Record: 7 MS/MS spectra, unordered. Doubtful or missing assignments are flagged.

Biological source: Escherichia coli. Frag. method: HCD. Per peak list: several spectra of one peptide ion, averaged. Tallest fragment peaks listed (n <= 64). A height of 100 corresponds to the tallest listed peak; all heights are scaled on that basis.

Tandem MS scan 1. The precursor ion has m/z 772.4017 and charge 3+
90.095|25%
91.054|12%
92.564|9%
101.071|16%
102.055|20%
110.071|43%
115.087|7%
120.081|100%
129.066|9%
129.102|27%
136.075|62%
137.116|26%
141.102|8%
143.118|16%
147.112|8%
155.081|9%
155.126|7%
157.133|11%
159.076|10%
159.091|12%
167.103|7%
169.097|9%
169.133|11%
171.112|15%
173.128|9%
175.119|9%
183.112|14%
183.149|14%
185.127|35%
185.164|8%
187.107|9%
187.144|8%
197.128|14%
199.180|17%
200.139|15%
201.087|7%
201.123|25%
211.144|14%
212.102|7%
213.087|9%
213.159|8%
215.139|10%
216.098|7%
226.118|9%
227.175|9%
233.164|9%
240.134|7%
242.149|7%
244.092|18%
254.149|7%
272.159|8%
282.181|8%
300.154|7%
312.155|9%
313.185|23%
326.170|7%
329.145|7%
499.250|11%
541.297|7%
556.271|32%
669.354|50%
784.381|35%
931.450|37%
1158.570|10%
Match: LGGEVADAAFIINLFDLGGEQR[+10.0083], 90%
Modified residues: a heavy SILAC label on R22
Taxon: Escherichia coli
Ions assigned: {"Q immonium": 101.071, "E immonium": 102.055, "F immonium": 120.081, "a2": 143.118, "b2": 171.112, "y1": 185.127, "a3": 200.139, "internal GGE": 244.092, "internal EVA": 300.154, "y2": 313.185, "internal ADAA": 329.145, "y4": 499.250, "y5": 556.271, "y6": 669.354, "b9": 784.381, "b10": 931.450, "y10": 1158.570}

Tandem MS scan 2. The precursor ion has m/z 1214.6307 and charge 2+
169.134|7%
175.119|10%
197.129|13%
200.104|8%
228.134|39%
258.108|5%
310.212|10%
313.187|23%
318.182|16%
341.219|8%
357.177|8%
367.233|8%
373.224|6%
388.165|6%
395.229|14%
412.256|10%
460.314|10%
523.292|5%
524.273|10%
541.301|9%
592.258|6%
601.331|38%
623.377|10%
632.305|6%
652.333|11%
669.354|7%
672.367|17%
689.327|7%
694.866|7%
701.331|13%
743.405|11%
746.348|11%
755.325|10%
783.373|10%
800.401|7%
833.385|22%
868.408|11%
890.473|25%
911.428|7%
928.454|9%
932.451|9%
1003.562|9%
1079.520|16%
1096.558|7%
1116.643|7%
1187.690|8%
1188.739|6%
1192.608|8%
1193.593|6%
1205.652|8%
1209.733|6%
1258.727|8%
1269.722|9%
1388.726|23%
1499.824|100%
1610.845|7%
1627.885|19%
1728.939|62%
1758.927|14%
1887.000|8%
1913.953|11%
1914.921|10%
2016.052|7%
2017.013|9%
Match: QALVEQ[+0.9840]MQPGSAALIFAAPEVTR, 85%; alternatively QALVEQMQ[+0.9840]PGSAALIFAAPEVTR, 10%
The site of the modification is ambiguous.
Modified residues: deamidation on Q6
Taxon: Escherichia coli
Ions assigned (first sequence): {"y1": 175.119, "b2": 200.104, "b3": 313.187, "b4-NH3": 395.229, "b4": 412.256, "b5-H2O": 523.292, "b5-NH3": 524.273, "b5": 541.301, "y5": 601.331, "b6-H2O": 652.333, "y6": 672.367, "y7": 743.405, "b7-H2O": 783.373, "y8": 890.473, "b8-H2O": 911.428, "y9": 1003.562, "y10": 1116.643, "y11": 1187.690, "y12": 1258.727, "y15": 1499.824, "y16-NH3": 1610.845, "y16": 1627.885, "y17": 1758.927, "y19": 2017.013}

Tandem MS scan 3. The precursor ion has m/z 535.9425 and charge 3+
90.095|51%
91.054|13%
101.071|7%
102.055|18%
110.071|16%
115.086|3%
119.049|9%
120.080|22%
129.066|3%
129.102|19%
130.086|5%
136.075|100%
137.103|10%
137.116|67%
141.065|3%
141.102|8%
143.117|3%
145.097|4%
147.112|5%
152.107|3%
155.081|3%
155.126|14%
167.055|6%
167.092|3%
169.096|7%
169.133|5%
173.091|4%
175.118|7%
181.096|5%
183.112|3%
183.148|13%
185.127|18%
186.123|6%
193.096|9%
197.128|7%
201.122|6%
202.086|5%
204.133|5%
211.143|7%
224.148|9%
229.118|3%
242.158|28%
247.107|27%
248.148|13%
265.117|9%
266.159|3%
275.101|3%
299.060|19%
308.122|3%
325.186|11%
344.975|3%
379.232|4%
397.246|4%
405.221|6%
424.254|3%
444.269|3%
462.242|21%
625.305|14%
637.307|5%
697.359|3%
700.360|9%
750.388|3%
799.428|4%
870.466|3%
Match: EYEK[+8.0142]PLNVYGYSK[+8.0142], 90%
Modified residues: a heavy SILAC label on K4 and a heavy SILAC label on K13
Taxon: Escherichia coli
Ions assigned: {"a1": 102.055, "Y immonium": 136.075, "y1-H2O": 137.116, "y1": 155.126, "y2-H2O": 224.148, "y2": 242.158, "a2": 265.117, "b2-H2O": 275.101, "internal GYS": 308.122, "internal PLN": 325.186, "y3": 405.221, "internal PLNV": 424.254, "y4": 462.242, "y5": 625.305, "b5-H2O": 637.307, "b6-H2O": 750.388}

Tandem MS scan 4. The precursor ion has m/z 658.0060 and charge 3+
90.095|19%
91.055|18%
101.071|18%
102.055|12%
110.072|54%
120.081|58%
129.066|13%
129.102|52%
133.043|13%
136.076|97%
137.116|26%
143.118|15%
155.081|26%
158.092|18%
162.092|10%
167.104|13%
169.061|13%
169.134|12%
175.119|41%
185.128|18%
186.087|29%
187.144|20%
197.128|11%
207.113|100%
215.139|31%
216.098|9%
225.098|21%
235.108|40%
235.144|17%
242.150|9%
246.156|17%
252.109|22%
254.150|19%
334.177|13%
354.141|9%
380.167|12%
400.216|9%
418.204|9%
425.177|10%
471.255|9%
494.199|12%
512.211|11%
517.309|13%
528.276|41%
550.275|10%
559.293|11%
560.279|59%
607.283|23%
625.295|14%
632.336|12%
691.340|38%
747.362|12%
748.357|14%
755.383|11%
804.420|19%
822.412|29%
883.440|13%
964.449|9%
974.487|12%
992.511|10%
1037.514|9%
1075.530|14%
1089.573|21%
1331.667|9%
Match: SFVAVHNQPGLYVGQQ[+0.9840]AR, 65%; alternatively SFVAVHNQPGLYVGQ[+0.9840]QAR, 30%
The site of the modification is ambiguous.
Taxon: Escherichia coli
Ions assigned (first sequence): {"Q immonium": 101.071, "H immonium": 110.072, "F immonium": 120.081, "Y immonium": 136.076, "internal PG": 155.081, "y1-NH3": 158.092, "y1": 175.119, "internal GQ": 186.087, "a2": 207.113, "b2": 235.108, "y2": 246.156, "internal HN": 252.109, "b3": 334.177, "internal HNQ": 380.167, "y5": 560.279, "b7": 755.383, "y7": 822.412, "b8": 883.440, "y9": 992.511, "b10": 1037.514, "y10": 1089.573, "y12": 1331.667}

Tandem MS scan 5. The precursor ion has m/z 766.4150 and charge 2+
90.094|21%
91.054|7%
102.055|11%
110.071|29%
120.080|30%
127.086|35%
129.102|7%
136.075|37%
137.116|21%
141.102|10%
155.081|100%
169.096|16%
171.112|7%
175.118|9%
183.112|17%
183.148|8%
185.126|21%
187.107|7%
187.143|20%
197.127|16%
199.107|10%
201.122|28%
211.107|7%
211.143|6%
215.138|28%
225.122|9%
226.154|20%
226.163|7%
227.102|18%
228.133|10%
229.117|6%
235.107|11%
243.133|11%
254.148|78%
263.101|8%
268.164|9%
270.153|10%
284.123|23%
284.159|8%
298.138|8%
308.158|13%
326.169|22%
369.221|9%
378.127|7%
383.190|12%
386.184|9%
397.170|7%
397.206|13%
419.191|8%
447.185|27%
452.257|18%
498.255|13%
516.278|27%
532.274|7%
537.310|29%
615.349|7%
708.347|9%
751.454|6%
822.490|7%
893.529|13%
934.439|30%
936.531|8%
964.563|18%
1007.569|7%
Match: [+43.0058]-EITIAAAK[+43.0058]VPSFR[+43.0058], 60%
Ions assigned: {"E immonium": 102.055, "F immonium": 120.080, "b10-NH3++": 532.274, "y11-NH3++": 615.349}

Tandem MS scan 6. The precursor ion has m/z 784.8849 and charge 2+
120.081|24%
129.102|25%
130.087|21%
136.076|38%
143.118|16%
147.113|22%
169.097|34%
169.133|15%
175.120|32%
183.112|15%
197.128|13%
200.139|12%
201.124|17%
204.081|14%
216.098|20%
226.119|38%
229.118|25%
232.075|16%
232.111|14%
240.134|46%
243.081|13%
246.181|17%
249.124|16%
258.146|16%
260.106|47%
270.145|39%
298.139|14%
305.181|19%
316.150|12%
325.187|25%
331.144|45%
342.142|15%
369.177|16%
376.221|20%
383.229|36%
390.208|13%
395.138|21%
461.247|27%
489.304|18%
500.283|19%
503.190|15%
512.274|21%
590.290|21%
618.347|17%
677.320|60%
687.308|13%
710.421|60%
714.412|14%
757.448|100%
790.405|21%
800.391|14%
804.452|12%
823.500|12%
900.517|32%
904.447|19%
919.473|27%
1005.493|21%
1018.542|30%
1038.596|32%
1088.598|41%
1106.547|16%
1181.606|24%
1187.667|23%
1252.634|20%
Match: VC[+57.0215]AY[+57.0215]VDSVELATGK, 99%
Modified residues: carbamidomethylation on C2 and carbamidomethylation on Y4
Taxon: Escherichia coli
Ions assigned: {"y1-H2O": 129.102, "y1-NH3": 130.087, "Y immonium": 136.076, "y1": 147.113, "a2": 232.111, "b2": 260.106, "internal SVE-H2O": 298.139, "y3": 305.181, "internal SVE": 316.150, "b3": 331.144, "y4": 376.221, "y5": 489.304, "y6": 618.347, "y8": 804.452, "y9": 919.473, "y10": 1018.542}

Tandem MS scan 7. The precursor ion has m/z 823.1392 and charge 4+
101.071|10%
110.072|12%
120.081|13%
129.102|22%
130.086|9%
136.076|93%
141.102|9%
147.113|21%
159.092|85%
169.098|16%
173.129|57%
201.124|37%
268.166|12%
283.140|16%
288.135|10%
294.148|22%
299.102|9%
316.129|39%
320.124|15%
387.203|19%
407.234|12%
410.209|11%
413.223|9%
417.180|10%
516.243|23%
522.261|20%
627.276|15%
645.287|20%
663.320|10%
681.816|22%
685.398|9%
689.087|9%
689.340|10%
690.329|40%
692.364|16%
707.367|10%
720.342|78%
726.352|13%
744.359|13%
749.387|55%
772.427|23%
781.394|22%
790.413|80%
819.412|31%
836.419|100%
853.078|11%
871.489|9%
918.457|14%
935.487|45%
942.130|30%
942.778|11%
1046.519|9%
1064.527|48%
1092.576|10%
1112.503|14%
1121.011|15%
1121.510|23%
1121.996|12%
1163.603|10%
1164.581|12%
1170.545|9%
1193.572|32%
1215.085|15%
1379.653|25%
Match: LASVDQFRDSM[+15.9949]DNSKTVWEEVSGGLDIM[+15.9949]K, 90%
Modified residues: oxidation on M11 and oxidation on M28
Taxon: Escherichia coli
Ions assigned: {"Q immonium": 101.071, "F immonium": 120.081, "y1-H2O": 129.102, "y1-NH3": 130.086, "y1": 147.113, "W immonium": 159.092, "internal TV-CO": 173.129, "internal TV": 201.124, "internal WE-CO": 288.135, "y2": 294.148, "internal WE": 316.129, "internal TVW": 387.203, "y3": 407.234, "internal TVWE": 516.243, "y4": 522.261, "y12-NH3++": 681.816, "y7-CH4SO": 685.398, "y12++": 690.329, "y6": 692.364, "b7-NH3": 744.359, "y7": 749.387, "y8-CH4SO": 772.427, "y8": 836.419, "y9-CH4SO": 871.489, "y9-NH3": 918.457, "y9": 935.487, "y10-H2O": 1046.519, "y10": 1064.527, "y20-NH3++": 1121.011, "y20-NH3++ iso1": 1121.510, "y20-NH3++ iso2": 1121.996, "y11": 1193.572, "y12": 1379.653}